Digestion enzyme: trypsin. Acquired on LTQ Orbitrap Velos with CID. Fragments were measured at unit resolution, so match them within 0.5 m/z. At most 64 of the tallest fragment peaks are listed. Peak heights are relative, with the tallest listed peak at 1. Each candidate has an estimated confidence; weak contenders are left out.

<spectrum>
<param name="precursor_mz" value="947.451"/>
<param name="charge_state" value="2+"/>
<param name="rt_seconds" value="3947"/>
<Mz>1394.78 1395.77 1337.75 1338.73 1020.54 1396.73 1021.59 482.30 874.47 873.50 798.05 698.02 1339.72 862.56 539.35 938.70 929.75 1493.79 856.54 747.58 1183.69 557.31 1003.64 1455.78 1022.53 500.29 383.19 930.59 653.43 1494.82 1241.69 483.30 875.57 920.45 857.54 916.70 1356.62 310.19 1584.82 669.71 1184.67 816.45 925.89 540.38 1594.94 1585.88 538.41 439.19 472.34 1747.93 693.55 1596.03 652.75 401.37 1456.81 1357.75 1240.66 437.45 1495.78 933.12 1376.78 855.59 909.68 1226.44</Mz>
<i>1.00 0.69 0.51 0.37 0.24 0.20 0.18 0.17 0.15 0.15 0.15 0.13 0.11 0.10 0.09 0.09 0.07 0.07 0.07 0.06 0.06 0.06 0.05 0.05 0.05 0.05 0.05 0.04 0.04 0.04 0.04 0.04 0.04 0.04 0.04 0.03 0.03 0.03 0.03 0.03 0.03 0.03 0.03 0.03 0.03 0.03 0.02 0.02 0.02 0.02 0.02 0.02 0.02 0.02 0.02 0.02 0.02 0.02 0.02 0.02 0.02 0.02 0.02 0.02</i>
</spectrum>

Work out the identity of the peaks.
y2 = 310.19, b4-18 = 383.19, b4 = 401.37, y3 = 439.19, a5 = 472.34, b5-18 = 482.30, b5 = 500.29, y4 = 538.41, b6-18 = 539.35, b6 = 557.31, y5 = 653.43, b8-18 = 693.55, y12^2+ = 698.02, y13^2+ = 747.58, y14^2+ = 798.05, y6 = 816.45, y7-18 = 855.59, y15^2+ = 862.56, y7 = 873.50, b9 = 874.47, b9 M+1 = 875.57, prec-18^2+ = 938.70, y8 = 1020.54, b10 = 1021.59, b10 M+1 = 1022.53, y9 = 1183.69, y9 M+1 = 1184.67, y10 = 1240.66, b12 = 1241.69, y11 = 1337.75, y11 M+1 = 1338.73, b13 = 1356.62, b13 M+1 = 1357.75, y12-18 = 1376.78, y12 = 1394.78, y12 M+1 = 1395.77, b14 = 1455.78, b14 M+1 = 1456.81, y13 = 1493.79, y13 M+1 = 1494.82, b15 = 1584.82, b15 M+1 = 1585.88, y14 = 1594.94, y14 M+1 = 1596.03, b16 = 1747.93

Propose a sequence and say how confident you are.
GIETVGPGYFGYDVEYK
Assignment confidence: 0.99

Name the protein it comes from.
DUF917 domain-containing protein (CD630_17170, Q186S6), residues 335 to 351.

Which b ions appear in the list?
b4, b5, b6, b9, b10, b12, b13, b14, b15 and b16.

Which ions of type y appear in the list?
y2, y3, y4, y5, y6, y7, y8, y9, y10, y11, y12, y13, y14 and y15.